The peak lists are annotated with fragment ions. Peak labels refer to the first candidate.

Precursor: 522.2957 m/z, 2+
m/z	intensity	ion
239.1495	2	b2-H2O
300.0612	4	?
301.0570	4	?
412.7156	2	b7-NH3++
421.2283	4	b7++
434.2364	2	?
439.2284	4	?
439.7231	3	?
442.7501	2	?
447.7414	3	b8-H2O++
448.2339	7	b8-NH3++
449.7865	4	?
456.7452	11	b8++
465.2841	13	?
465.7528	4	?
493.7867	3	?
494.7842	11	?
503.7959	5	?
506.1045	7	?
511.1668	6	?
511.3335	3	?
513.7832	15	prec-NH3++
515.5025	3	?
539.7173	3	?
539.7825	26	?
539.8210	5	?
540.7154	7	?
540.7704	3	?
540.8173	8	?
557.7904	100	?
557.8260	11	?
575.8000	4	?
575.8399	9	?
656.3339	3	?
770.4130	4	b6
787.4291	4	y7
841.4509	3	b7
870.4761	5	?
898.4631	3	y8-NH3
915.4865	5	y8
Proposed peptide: KQKQQEAAL
Probability: 99%
Other candidates: n/a
Modified residues: none
Calculated mass: 1042.5771 Da
Bonds covered: 5 of 8
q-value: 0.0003
Protein's organism: Homo sapiens
Order not shown by the fragments: K3-E6

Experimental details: The sample was prepared from Homo sapiens. Sample conditions: material: tumor tissue; clinical group: clear cell renal cell carcinoma; extract: HLA class I peptides (W6/32 immunoprecipitation). Which protease was used? None; the peptides were measured undigested. Fragmentation: CID; instrument: LTQ Orbitrap.